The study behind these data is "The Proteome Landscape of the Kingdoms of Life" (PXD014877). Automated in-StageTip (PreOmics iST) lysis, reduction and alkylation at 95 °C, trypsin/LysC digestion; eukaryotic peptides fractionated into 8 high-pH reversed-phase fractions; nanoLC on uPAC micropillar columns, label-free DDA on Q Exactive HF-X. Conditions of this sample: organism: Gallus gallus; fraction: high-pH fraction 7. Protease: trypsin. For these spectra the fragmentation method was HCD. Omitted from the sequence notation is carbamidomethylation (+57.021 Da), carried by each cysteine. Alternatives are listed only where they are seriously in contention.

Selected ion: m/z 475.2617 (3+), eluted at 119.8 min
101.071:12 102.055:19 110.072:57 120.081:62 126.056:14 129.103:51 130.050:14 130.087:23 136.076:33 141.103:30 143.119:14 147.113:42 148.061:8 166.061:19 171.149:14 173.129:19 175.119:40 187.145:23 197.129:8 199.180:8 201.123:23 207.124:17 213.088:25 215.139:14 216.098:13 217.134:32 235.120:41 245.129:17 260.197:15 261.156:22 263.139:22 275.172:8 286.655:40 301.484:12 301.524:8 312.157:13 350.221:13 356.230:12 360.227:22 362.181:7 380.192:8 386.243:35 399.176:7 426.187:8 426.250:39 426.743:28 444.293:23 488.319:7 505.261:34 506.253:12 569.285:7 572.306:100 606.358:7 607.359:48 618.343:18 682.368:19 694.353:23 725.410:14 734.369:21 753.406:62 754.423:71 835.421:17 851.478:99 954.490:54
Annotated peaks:
y1 147.11
y2 261.16
y3 360.23
y5 572.31
y5++ 286.66
b4 399.18
b6 569.29
b7 682.37
b8 753.41
b9++ 426.74
y1-H2O 129.10
y1-NH3 130.09
a8 725.41
internal VPD 312.16
Imm-H 110.07
Imm-F 120.08
Shortlist:
1. GFGHIGIAVPDVNK - 99%
Mods: none; Chemical formula: C65H102N18O18; Backbone bonds with an ion: 8 of 13; Organism: Gallus gallus; Precursor neutral mass: 1422.763 Da; Residues whose order the peaks leave open: G1-H4, I5-G6, P10-D11